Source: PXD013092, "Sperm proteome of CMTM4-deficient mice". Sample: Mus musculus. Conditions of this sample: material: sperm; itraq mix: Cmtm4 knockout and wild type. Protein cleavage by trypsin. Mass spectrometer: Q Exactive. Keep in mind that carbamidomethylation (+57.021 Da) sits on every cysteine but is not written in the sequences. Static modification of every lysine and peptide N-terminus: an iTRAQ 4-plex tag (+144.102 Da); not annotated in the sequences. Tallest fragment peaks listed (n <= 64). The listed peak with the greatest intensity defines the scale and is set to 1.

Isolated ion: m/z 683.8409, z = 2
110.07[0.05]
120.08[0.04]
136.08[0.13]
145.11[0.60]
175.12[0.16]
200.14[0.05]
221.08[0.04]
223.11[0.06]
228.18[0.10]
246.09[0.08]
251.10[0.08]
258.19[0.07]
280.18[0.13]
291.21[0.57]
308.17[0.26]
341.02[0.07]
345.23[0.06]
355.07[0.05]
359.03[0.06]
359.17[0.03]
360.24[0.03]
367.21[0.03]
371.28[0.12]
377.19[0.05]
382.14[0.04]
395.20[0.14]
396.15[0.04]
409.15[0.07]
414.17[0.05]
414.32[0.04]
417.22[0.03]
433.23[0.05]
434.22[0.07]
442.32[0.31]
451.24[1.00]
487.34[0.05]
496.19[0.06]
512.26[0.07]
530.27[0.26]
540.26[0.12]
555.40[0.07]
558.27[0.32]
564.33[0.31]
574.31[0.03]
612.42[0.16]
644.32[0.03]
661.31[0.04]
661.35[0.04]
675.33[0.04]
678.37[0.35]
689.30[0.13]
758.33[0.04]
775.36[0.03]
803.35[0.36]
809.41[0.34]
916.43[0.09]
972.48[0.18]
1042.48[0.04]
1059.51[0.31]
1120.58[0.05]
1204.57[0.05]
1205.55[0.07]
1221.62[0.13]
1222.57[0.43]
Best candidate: YSYMNICK
Probability correct: 99%
PTMs: only the fixed ones | Chemical formula: C55[13C]6H95N13[15N]2O16S2 | Bond coverage: 7 of 7 | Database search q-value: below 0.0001 | Source protein: Outer dense fiber protein 1 (Odf1, Q61999) | Protein positions: 152-159 | Species: Mus musculus | Measured neutral mass: 1365.667 Da
Fragment annotation: 291.21 is y1+; 451.24 is y2+; 564.33 is y3+; 678.37 is y4+; 809.41 is y5+; 972.48 is y6+; 1059.51 is y7+; 308.17 is b1+; 395.20 is b2+; 558.27 is b3+; 689.30 is b4+; 803.35 is b5+; 916.43 is b6+; 433.23 is y2-H2O+; 434.22 is y2-NH3+; 661.35 is y4-NH3+; 1042.48 is y7-NH3+; 377.19 is b2-H2O+; 540.26 is b3-H2O+; 280.18 is a1+; 367.21 is a2+; 530.27 is a3+; 661.31 is a4+; 775.36 is a5+; 675.33 is precursor-NH3++; 223.11 is int. SY-CO; 246.09 is int. MN; 251.10 is int. SY; 359.17 is int. MNI; 382.14 is int. SYM; 409.15 is int. YMN; 496.19 is int. SYMN; 136.08 is immonium Y; 145.11 is tag ion